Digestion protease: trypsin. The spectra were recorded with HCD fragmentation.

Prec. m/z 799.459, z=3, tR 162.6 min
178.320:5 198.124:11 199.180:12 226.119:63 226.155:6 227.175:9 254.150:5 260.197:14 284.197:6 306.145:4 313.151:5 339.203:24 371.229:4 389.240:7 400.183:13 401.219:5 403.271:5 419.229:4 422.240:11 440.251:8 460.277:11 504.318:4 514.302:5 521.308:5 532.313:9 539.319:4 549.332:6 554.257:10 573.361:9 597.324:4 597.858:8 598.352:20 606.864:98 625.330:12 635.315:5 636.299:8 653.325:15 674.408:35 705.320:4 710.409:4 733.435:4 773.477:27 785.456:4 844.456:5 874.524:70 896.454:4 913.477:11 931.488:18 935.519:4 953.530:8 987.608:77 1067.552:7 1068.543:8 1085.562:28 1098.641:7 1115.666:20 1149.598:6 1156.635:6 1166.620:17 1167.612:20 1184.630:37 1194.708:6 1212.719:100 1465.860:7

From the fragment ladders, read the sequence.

The precursor m/z of 799.459 at charge 3+ translates to a neutral mass of 2395.355 Da.

With water plus a proton (19.018) as the starting point, the y ladder from the C-terminus reads:
y2 260.197: +241.179 = tentatively K + L/I, order unknown
y3 389.240: +129.043 = E
y4 460.277: +71.037 = A
y5 573.361: +113.084 = L/I
y6 674.408: +101.047 = T
y7 773.477: +99.069 = V
y8 874.524: +101.047 = T
y9 987.608: +113.084 = L/I
y10 1115.666: +128.058 = Q
y11 1212.719: +97.053 = P
y 1465.860: +253.141 = tentatively P + R, order unknown
Subtract the last y ion from the whole peptide (MH+): 930.50 = residues left unassigned

b series (read from the N-terminus; start 1.007, a proton):
b2 227.175: +226.168 = tentatively L/I + L/I
b3 284.197: +57.022 = G
b5 532.313: +248.116 = tentatively F + T, order unknown
b 844.456: +312.143 = residues left unassigned
b 931.488: +87.032 = S
b 1085.562: +154.074 = tentatively G + P, order unknown
b 1184.630: +99.068 = V

Sequence with mass gaps: [226.168 Da]G[248.116 Da][312.143 Da]S[154.074 Da]VPQLTVTLAE[241.179 Da]. L = Leu or Ile.

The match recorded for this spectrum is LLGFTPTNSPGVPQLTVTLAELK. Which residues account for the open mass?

- LL: calculated 226.168, observed 226.168
- FT: calculated 248.116, observed 248.116
- PTN: calculated 312.143, observed 312.143
- PG: calculated 154.074, observed 154.074
- LK: calculated 241.179, observed 241.179
Its calculated mass is 2395.336 Da, and the precursor gives 2395.355.

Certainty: highly likely, 90%
Interpreted peaks: {"198.12": "int. PQ-CO", "199.18": "a2", "226.12": "int. PQ", "227.18": "b2", "254.15": "int. PGV", "260.20": "y2", "284.20": "b3", "306.15": "int. GFT", "313.15": "int. PTN", "339.20": "int. PQL", "371.23": "y3-H2O", "389.24": "y3", "400.18": "int. PTNS", "419.23": "int. LGFT", "440.25": "int. PQLT", "460.28": "y4", "504.32": "a5", "514.30": "b5-H2O", "532.31": "b5", "539.32": "int. PQLTV", "549.33": "y10-H2O++", "554.26": "int. PTNSPG", "573.36": "y5", "597.86": "y11-H2O++", "598.35": "y11-NH3++", "606.86": "y11++", "674.41": "y6", "733.44": "y14++", "773.48": "y7", "844.46": "b8", "874.52": "y8", "913.48": "b9-H2O", "931.49": "b9", "987.61": "y9", "1067.55": "b11-H2O", "1068.54": "b11-NH3", "1085.56": "b11", "1098.64": "y10-NH3", "1115.67": "y10", "1156.64": "a12", "1166.62": "b12-H2O", "1167.61": "b12-NH3", "1184.63": "b12", "1194.71": "y11-H2O", "1212.72": "y11", "1465.86": "y14"}